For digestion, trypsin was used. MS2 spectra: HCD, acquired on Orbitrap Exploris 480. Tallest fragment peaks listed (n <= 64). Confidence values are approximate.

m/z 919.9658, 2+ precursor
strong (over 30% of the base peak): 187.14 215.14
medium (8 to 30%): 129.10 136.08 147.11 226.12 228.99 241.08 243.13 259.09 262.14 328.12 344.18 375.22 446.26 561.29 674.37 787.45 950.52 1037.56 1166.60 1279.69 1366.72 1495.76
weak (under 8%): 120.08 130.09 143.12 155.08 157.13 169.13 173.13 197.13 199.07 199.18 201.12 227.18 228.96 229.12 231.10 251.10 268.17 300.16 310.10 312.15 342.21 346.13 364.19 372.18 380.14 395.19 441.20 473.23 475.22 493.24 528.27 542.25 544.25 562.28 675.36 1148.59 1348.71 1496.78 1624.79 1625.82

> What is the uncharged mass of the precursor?
The expression (m/z − 1.00728) × 2 evaluates to 1837.917 Da.

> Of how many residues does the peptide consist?
16 amino acid residues.

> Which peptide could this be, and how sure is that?
TLEESLESYILDALDK
Conf.: confident, 99%

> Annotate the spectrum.
y1-H2O 129.10; y1-NH3 130.09; imm(Y) 136.08; y1 147.11; SL-CO internal 173.13; a2 187.14; b2-H2O 197.13; IL-CO internal 199.18; SL internal 201.12; b2 215.14; IL internal 227.18; LD internal 229.12; EE-CO internal 231.10; EE-H2O internal 241.08; LE internal 243.13; SY internal 251.10; EE internal 259.09; y2 262.14; LDA internal 300.16; EES-H2O internal 328.12; ILD internal 342.21; b3 344.18; EES internal 346.13; SYI internal 364.19; LEE internal 372.18; y3 375.22; ESY internal 380.14; y4 446.26; b4 473.23; b5-H2O 542.25; y5 561.29; y6 674.37; y7 787.45; y8 950.52; y9 1037.56; y10-H2O 1148.59; y10 1166.60; y11 1279.69; y12-H2O 1348.71; y12 1366.72; y13 1495.76; y14 1624.79

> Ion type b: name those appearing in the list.
b2, b3 and b4.

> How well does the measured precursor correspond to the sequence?
Error -1.4 ppm vs. calculated m/z 919.9671.

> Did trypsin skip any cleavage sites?
Count: 0.